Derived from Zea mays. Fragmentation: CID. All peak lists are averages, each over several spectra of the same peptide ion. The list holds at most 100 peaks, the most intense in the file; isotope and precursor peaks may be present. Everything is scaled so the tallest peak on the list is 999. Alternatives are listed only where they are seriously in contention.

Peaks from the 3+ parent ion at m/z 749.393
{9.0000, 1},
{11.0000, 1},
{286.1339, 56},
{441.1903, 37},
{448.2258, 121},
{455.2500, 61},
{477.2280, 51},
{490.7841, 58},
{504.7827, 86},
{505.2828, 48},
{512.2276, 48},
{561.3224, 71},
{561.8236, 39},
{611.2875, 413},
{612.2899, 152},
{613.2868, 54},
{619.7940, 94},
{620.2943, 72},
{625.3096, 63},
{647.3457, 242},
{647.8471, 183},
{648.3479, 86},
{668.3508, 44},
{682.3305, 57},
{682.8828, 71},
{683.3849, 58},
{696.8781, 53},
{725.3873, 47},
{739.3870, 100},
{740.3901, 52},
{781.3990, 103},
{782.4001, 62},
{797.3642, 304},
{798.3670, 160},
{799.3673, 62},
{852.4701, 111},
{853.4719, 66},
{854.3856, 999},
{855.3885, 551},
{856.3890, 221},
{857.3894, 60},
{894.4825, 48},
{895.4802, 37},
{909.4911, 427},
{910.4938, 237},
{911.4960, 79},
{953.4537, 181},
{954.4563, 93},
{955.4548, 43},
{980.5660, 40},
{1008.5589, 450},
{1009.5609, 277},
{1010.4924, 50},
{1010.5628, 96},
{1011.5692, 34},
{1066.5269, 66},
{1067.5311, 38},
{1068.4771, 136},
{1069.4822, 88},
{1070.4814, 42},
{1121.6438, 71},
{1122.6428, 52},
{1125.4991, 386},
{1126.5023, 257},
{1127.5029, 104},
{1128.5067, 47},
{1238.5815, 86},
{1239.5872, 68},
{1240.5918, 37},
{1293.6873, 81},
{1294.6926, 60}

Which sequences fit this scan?
#1 VKPDLDALGVLGDVGWYC(cam)IR, 99%

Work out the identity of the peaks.
y6 at 854.3856 | y6 iso1 at 855.3885 | b10 at 1008.5589 | b9 at 909.4911 | y4 at 611.2875 | y9 at 1125.4991 | y5 at 797.3642 | b10 iso1 at 1009.5609 | y9 iso1 at 1126.5023 | b13 2+ at 647.3457 | b9 iso1 at 910.4938 | y6 iso2 at 856.3890 | b13 2+ iso1 at 647.8471 | y7 at 953.4537 | y5 iso1 at 798.3670 | y4 iso1 at 612.2899 | y8 at 1068.4771 | y3 at 448.2258 | b8 at 852.4701 | y9 iso2 at 1127.5029 | b7 at 739.3870 | b10 iso2 at 1010.5628 | y10 2+ at 619.7940 | y7 iso1 at 954.4563 | y8 iso1 at 1069.4822 | y10 at 1238.5815 | b10 2+ at 504.7827 | b13 2+ iso2 at 648.3479 | b13 at 1293.6873 | b9 iso2 at 911.4960 | y10 2+ iso1 at 620.2943 | b11 at 1121.6438 | b11 2+ at 561.3224 | y10 iso1 at 1239.5872 | b8 iso1 at 853.4719 | int(PDLDAL) at 625.3096 | y5 iso2 at 799.3673 | b9 2+ at 455.2500 | b13 iso1 at 1294.6926 | y6 iso3 at 857.3894 | int(LGD) at 286.1339 | y4 iso2 at 613.2868 | b14 2+ at 696.8781 | b7 iso1 at 740.3901 | b11 iso1 at 1122.6428 | y7 2+ at 477.2280 | int(PDLDA) at 512.2276 | b10 2+ iso1 at 505.2828 | y9 iso3 at 1128.5067 | b15 2+ at 725.3873 | b6 at 668.3508 | y7 iso2 at 955.4548 | y8 iso2 at 1070.4814 | a10 at 980.5660 | b11 2+ iso1 at 561.8236 | int(PDLD) at 441.1903 | y10 iso2 at 1240.5918 | b10 iso3 at 1011.5692

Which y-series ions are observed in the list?
y3, y4, y5, y6, y7, y8, y9 and y10.

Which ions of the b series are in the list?
b6, b7, b8, b9, b10, b11, b13, b14 and b15.